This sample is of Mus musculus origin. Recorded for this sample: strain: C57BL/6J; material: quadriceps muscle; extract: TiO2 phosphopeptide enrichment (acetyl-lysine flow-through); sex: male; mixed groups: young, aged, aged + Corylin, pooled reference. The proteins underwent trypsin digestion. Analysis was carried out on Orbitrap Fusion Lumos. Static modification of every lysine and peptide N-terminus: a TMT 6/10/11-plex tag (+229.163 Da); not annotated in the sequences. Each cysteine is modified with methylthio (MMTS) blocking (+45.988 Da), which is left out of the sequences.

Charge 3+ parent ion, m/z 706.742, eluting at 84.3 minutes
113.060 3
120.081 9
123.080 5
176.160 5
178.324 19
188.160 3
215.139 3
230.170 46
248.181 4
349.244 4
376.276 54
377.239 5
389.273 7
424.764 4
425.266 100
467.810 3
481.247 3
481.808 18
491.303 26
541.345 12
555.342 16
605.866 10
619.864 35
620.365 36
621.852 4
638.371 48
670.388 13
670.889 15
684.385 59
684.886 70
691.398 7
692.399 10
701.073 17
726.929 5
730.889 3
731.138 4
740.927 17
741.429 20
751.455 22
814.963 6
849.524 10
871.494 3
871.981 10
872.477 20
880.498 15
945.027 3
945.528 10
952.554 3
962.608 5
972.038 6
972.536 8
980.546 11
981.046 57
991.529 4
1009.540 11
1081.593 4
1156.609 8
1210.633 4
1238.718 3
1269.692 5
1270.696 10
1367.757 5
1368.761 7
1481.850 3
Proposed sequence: FKDIFQ(deam)EIFDK
Estimated confidence: almost certain
Competing matches: none close
Modifications: deamidation on Q6 | Monoisotopic mass: 2117.2017 Da | Share of listed intensity explained: 73% | Bonds covered: 9 of 10 | Protein's organism: Mus musculus
Annotated peaks: 376.276: y1+, 491.303: y2+, 638.371: y3+, 751.455: y4+, 880.498: y5+, 1009.540: y6+, 1156.609: y7+, 1269.692: y8+, 871.494: y10++, 377.239: b1+, 849.524: b3+, 425.266: b3++, 962.608: b4+, 481.808: b4++, 555.342: b5++, 1238.718: b6+, 619.864: b6++, 1367.757: b7+, 684.385: b7++, 740.927: b8++, 871.981: b10++, 620.365: y3-H2O+, 991.529: y6-H2O+, 349.244: a1+, 701.073: precursor-NH3+++, 120.081: Imm-F, 230.170: intact tag, 684.886: b7++ iso1, 741.429: b8++ iso1, 872.477: b10++ iso1, 1368.761: b7+ iso1